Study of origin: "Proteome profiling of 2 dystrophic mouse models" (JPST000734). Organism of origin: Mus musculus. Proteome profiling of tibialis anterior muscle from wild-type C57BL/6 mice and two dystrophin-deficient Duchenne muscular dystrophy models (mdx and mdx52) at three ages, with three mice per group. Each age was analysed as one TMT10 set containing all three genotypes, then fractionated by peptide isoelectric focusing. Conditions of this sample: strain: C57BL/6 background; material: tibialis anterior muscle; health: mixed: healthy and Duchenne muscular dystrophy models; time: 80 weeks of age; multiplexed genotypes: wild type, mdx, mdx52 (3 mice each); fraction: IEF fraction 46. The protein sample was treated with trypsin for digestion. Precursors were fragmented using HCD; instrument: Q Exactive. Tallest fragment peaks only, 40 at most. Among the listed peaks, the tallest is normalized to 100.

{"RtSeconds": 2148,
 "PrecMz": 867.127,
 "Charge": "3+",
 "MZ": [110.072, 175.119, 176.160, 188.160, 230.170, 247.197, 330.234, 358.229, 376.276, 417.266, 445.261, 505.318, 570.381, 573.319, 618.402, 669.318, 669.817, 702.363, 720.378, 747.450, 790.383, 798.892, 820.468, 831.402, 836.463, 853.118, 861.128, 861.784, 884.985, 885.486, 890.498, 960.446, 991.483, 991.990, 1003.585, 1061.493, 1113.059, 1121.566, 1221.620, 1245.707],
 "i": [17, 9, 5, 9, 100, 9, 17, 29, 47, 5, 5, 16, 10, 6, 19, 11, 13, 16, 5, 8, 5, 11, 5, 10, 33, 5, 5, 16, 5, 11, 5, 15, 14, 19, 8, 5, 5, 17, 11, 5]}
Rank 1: [TMT6plex]-QSQEEETHRLEIE[Methyl]ELEK[TMT6plex] (fair, 80%) / [TMT6plex]-QSQEEETHRLEIEE[Methyl]LEK[TMT6plex] (speculative, 5%)
The fragments leave the site open.
Protein: Titin (Ttn, A2ASS6)
Position in protein: 9503-9519
Taxon: Mus musculus
Neutral mass: 2598.359 Da
Identified fragments (first sequence): y1 376.276, y2 505.318, y3 618.402, y4 747.450, y5 890.498, y6 1003.585, y8 1245.707, y11++ 820.468, y12++ 884.985, y16++ 1121.566, b1 358.229, b2 445.261, b3 573.319, b4 702.363, b5 831.402, b6 960.446, b7 1061.493, b11++ 798.892, b14++ 991.483, y16-NH3++ 1113.059, b9-NH3++ 669.318, b11-NH3++ 790.383, a1 330.234, a2 417.266, prec-H2O+++ 861.128, immonium H 110.072, cleaved tag 230.170, b9-NH3++ 13C 669.817, b14++ 13C 991.990